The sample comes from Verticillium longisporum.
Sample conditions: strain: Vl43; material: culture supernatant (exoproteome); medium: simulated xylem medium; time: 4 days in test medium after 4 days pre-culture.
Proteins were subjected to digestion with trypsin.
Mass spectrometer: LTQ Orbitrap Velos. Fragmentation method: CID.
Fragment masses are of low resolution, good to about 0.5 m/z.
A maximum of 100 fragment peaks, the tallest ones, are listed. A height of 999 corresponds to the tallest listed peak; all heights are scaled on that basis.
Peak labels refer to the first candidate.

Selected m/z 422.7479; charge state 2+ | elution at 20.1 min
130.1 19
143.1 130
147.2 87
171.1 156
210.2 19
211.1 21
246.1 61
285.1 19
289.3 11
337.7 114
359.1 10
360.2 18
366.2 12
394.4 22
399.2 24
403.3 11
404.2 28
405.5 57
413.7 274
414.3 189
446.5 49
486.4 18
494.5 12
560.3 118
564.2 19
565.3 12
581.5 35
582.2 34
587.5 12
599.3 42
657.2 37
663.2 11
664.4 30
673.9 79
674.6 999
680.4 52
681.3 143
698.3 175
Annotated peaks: y1 at 147.2 | y2 at 246.1 | y5 at 560.3 | y6 at 674.6 | y6 2+ at 337.7 | y7 2+ at 394.4 | b2 at 171.1 | b4 at 399.2 | b6 at 599.3 | b7 at 698.3 | b6-NH3 at 582.2 | b7-H2O at 680.4 | b7-NH3 at 681.3 | a2 at 143.1 | parent-H2O 2+ at 413.7
Candidates, best first: {"GLNNSIVK": "secure"}
Modified residues: none; Elemental formula: C36H65N11O12; Precursor mass error: -0.2 ppm; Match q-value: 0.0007